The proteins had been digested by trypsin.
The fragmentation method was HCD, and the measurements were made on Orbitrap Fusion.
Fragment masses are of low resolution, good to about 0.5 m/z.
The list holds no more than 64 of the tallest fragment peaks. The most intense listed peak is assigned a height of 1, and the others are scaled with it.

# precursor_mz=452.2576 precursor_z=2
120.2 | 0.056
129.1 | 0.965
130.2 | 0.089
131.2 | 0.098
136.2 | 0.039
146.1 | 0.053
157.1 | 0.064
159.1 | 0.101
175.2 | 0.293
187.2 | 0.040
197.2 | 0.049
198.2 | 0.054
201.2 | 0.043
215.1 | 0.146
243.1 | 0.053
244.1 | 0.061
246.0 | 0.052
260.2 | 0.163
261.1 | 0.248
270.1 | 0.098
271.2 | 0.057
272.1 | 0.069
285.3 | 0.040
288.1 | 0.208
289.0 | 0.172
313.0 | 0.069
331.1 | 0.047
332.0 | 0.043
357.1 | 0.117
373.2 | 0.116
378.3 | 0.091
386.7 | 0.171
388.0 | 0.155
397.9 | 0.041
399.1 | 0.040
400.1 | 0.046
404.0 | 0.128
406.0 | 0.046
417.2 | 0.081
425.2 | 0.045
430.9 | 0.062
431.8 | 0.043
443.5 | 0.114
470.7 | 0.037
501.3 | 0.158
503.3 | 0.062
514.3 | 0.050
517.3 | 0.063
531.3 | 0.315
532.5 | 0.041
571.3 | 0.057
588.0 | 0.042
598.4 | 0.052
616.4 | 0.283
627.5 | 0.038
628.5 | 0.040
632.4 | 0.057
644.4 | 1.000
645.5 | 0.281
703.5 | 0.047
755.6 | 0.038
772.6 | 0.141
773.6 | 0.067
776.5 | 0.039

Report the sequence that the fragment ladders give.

A precursor at m/z 452.2576 with charge 2+ means a neutral mass of 902.501 Da.

Beginning at water plus a proton (19.018), read the y ions from the C-terminus:
y1 175.2: +156.2 = R
y2 288.1: +112.9 = L/I
y3 417.2: +129.1 = E
y4 531.3: +114.1 = N
y5 644.4: +113.1 = L/I
y6 772.6: +128.2 = K/Q
Beyond the last y ion, up to the whole peptide (MH+): 130.9 = M

In the b series, reading runs from the N-terminus and begins at a proton (1.007):
b2 260.2: +259.2 = tentatively C(+57.02) + V, or K/Q + M, order unknown
b3 373.2: +113.0 = L/I
b5 616.4: +243.2 = tentatively D + K/Q, or E + N, or G + W, or R + S, order unknown
Taking water and the last b ion from MH+ leaves 269.1 = tentatively L/I + R, order unknown

The assignment is MKLNEIR, and calculation gives its mass as 902.501 Da. These steps cannot tell L from I or K from Q.

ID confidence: 0.99
Labelled peaks: 157.1 = y1-H2O, 175.2 = y1, 243.1 = b2-NH3, 260.2 = b2, 270.1 = y2-H2O, 288.1 = y2, 373.2 = b3, 386.7 = y6++, 417.2 = y3, 443.5 = precursor-H2O++, 514.3 = y4-NH3, 531.3 = y4, 532.5 = y4 isotope, 598.4 = b5-H2O, 616.4 = b5, 644.4 = y5, 645.5 = y5 isotope, 772.6 = y6, 773.6 = y6 isotope